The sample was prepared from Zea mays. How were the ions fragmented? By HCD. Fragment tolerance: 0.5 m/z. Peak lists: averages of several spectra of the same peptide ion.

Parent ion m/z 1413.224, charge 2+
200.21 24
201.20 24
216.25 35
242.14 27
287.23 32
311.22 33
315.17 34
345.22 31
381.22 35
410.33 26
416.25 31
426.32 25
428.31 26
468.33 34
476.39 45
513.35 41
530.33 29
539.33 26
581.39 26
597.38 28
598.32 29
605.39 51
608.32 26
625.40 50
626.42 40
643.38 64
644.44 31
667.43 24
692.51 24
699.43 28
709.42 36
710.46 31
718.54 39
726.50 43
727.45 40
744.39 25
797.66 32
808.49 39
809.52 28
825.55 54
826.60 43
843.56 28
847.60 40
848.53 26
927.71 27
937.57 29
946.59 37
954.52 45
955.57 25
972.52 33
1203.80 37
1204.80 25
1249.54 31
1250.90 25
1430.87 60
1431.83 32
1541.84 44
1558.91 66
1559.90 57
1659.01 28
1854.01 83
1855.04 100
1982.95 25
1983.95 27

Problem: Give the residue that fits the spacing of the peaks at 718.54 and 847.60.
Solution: The gap is 129.06, which matches glutamate (E), residue mass 129.04.

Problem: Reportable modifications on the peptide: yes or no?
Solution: None.

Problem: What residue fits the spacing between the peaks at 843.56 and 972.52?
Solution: Measured gap 128.96 versus residue mass 129.04: a match to glutamate (E).

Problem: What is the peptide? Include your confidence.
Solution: SQAENLTVEPVVQGAVEQVEIELESK
Match probability: 0.99

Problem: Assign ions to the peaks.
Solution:
476.39: y4+
605.39: y5+
718.54: y6+
847.60: y7+
946.59: y8+
1203.80: y10+
1430.87: y13+
1558.91: y14+
1854.01: y17+
927.71: y17++
1982.95: y18+
216.25: b2+
287.23: b3+
416.25: b4+
530.33: b5+
643.38: b6+
744.39: b7+
843.56: b8+
972.52: b9+
513.35: b5-NH3+
625.40: b6-H2O+
726.50: b7-H2O+
825.55: b8-H2O+
954.52: b9-H2O+
644.44: b6+ isotope
848.53: y7+ isotope
1204.80: y10+ isotope
1431.83: y13+ isotope
1559.90: y14+ isotope
1855.04: y17+ isotope
1983.95: y18+ isotope

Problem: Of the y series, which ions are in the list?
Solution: y4, y5, y6, y7, y8, y10, y13, y14, y17 and y18.

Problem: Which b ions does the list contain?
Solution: b2, b3, b4, b5, b6, b7, b8 and b9.

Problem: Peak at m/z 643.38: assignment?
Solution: The peak at m/z 643.38 comes from b6+, that is, the first 6 residues (SQAENL), charge 1+.